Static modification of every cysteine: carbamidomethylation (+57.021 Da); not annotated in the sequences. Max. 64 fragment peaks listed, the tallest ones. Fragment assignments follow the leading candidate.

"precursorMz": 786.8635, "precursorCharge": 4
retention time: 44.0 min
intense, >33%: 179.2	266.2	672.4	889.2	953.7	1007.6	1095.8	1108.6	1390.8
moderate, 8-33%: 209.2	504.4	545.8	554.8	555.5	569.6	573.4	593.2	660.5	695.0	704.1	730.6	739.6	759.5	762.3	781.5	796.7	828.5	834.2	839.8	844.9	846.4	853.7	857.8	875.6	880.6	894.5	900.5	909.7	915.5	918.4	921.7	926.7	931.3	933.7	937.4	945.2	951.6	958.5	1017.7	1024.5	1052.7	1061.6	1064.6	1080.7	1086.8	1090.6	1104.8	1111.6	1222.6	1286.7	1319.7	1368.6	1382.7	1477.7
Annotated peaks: 179.2 -> y(1), 209.2 -> b(2), 266.2 -> y(2), 504.4 -> b(9)^2+, 554.8 -> b(10)^2+, 569.6 -> b(16)^3+, 593.2 -> b(17)^3+, 660.5 -> b(12)^2+, 704.1 -> b(13)^2+, 730.6 -> b(14)-H2O^2+, 739.6 -> b(14)^2+, 796.7 -> b(15)^2+, 853.7 -> b(16)^2+, 889.2 -> b(17)^2+, 894.5 -> b(8), 937.4 -> y(8), 953.7 -> b(18)^2+, 1007.6 -> b(9), 1017.7 -> b(19)^2+, 1024.5 -> y(9), 1080.7 -> a(10), 1090.6 -> b(10)-H2O, 1095.8 -> b(21)-H2O^2+, 1104.8 -> b(21)^2+, 1108.6 -> b(10), 1111.6 -> y(10), 1222.6 -> y(11)-NH3, 1319.7 -> b(12), 1368.6 -> y(12), 1390.8 -> b(26)^2+, 1477.7 -> b(14)
First choice: AHADTRIELTPNSANNAEQSSPKSMEVSC, very high, 99%
Mods: only the fixed ones
Mass error: +0.0 ppm
Explained intensity: 62%
Species: Pogona vitticeps
Observed mass: 3143.425 Da
Order taken from the database: A1-H2, A3-E8, P11-N12, P22-E26

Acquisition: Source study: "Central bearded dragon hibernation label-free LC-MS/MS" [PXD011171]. The origin of the sample is Pogona vitticeps. Cleavage enzyme: trypsin. Acquisition was done on Orbitrap Fusion Lumos. Expect fragment mass errors of up to 0.5 m/z.